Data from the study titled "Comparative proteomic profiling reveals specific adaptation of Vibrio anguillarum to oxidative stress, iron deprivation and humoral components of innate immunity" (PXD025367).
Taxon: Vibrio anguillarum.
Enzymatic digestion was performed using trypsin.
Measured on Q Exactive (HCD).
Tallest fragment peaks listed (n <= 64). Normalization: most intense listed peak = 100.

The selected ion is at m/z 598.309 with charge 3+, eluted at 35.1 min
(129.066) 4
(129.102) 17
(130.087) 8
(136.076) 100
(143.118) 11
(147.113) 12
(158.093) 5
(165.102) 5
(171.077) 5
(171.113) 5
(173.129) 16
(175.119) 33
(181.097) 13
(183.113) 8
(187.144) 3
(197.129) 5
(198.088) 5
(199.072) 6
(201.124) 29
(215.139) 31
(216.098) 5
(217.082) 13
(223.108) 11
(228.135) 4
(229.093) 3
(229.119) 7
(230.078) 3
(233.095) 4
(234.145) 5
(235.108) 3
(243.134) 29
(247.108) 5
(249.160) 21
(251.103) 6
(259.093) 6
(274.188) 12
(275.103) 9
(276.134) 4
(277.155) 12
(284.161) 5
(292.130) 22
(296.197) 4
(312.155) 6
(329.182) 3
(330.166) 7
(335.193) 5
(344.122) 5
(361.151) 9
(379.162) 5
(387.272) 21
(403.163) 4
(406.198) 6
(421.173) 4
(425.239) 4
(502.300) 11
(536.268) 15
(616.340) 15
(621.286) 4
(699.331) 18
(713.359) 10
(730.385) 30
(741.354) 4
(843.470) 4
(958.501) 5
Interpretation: LEYQSLTDINNDLVR
Reliability: 99%
Modified residues: none
Bonds covered: 11 of 14
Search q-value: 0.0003
Residues the ladder does not order: L1-E2, Q4-S5, L6-T7
Peak annotations: 136.076 (immonium Y), 158.093 (y1-17), 173.129 (internal-SL-28), 175.119 (y1), 183.113 (internal-SL-18), 198.088 (internal-QS-18), 199.072 (internal-TD-18), 201.124 (internal-SL), 215.139 (a2), 216.098 (internal-QS), 217.082 (internal-TD), 228.135 (internal-IN), 229.093 (internal-NN), 229.119 (internal-DI), 230.078 (internal-ND), 243.134 (b2), 274.188 (y2), 292.130 (internal-YQ), 312.155 (internal-LTD-18), 329.182 (internal-QSL), 330.166 (internal-LTD), 344.122 (internal-NND), 361.151 (internal-YQS-18), 379.162 (internal-YQS), 387.272 (y3), 403.163 (internal-EYQ-18), 406.198 (b3), 421.173 (internal-EYQ), 502.300 (y4), 616.340 (y5), 621.286 (b5), 713.359 (y6-17), 730.385 (y6), 843.470 (y7), 958.501 (y8)